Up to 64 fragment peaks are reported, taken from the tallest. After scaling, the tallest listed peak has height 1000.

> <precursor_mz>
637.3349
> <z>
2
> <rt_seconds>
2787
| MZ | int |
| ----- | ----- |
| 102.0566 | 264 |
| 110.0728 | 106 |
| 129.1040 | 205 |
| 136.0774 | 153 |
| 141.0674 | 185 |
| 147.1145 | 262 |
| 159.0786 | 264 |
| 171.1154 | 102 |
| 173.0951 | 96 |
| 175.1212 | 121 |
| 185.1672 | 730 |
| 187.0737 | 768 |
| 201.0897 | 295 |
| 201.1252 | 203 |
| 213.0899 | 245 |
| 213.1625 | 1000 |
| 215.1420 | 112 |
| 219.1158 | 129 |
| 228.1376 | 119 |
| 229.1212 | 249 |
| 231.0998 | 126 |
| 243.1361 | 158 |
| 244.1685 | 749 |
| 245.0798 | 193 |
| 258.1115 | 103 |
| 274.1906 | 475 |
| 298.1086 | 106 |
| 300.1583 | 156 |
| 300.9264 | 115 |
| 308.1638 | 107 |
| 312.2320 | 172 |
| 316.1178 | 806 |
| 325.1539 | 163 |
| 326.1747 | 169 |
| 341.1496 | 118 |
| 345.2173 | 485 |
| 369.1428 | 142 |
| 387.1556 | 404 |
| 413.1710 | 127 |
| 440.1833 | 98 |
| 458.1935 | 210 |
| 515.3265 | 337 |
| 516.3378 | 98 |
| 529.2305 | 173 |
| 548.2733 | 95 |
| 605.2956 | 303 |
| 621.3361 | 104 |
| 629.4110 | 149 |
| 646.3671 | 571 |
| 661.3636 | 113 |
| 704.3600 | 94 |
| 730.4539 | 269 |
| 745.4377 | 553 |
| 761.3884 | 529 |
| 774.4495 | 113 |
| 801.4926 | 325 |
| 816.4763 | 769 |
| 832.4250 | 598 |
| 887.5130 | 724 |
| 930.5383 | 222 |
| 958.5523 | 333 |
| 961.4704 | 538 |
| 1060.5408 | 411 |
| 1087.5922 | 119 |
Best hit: ADEAAAVMGLTPK
Reliability: 99%
PTMs: none
Elemental formula: C54H92N14O19S
Explained intensity: 50%
Bonds covered: 10 of 12
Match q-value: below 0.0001
Neutral mass: 1272.655 Da
Order not shown by the fragments: A1-D2, G9-L10
Marked peaks: Imm-E = 102.06; y1-H2O = 129.10; y1 = 147.11; a2 = 159.08; int(AV) = 171.12; int(EA-CO) = 173.10; b2 = 187.07; int(EA) = 201.09; int(LT) = 215.14; y2 = 244.17; int(DE) = 245.08; b3-H2O = 298.11; b3 = 316.12; y3 = 345.22; b4-H2O = 369.14; b4 = 387.16; b5-H2O = 440.18; b5 = 458.19; y5 = 515.33; b6 = 529.23; y6 = 646.37; y7 = 745.44; y8 = 816.48; y9 = 887.51; y10 = 958.55; y11 = 1087.59
Probable co-eluting peptide: VLVEAGVSEDVR (2+), giving y1 = 175.12; b2 = 213.16; y2 = 274.19; b3 = 312.23; y5 = 605.30; y7 = 761.39; y8 = 832.43; y9 = 961.47; y10 = 1060.54

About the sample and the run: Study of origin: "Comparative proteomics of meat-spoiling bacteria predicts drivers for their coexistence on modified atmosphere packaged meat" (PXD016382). Experimental condition: material: bacterial cells; medium: meat simulation medium; time: exponential growth phase. Proteolytic enzyme: trypsin. Instrument: Q Exactive HF-X; fragmentation: HCD.